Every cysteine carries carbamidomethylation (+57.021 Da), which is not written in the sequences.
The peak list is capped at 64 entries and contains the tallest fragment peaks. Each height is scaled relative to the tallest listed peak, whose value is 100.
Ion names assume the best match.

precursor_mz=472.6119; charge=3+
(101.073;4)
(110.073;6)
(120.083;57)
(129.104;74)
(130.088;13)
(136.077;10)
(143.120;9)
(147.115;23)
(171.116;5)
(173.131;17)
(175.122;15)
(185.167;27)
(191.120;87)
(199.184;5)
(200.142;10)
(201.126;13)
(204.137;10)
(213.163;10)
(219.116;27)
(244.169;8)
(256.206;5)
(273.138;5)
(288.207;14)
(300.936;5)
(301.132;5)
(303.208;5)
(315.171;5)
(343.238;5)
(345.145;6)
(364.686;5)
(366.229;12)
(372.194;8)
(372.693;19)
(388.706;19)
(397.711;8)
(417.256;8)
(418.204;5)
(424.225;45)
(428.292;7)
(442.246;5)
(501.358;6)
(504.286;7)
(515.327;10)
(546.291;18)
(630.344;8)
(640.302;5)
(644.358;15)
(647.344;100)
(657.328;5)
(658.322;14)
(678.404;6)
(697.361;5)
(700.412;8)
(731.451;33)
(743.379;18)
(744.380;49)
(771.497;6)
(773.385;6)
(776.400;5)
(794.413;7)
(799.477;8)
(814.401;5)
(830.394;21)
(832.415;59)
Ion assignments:
110.073: imm H
130.088: y1-NH3
136.077: imm Y
147.115: y1
504.286: b10++
644.358: y12++
697.361: y7
Top candidate: KVLHIQSSGGVYK
Conf.: very likely, 90%
Modifications: none
Molecular formula: C64H106N18O18
Precursor error: +14.5 ppm
Cleavages seen: 4 of 12
Precursor neutral mass: 1414.814 Da
Order taken from the database: V2-Q6, S7-G10, V11-Y12

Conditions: Experimental condition: material: bacterial cells; medium: meat simulation medium; time: exponential growth phase. The protease here was trypsin. The fragmentation method was HCD, and the measurements were made on Q Exactive HF-X.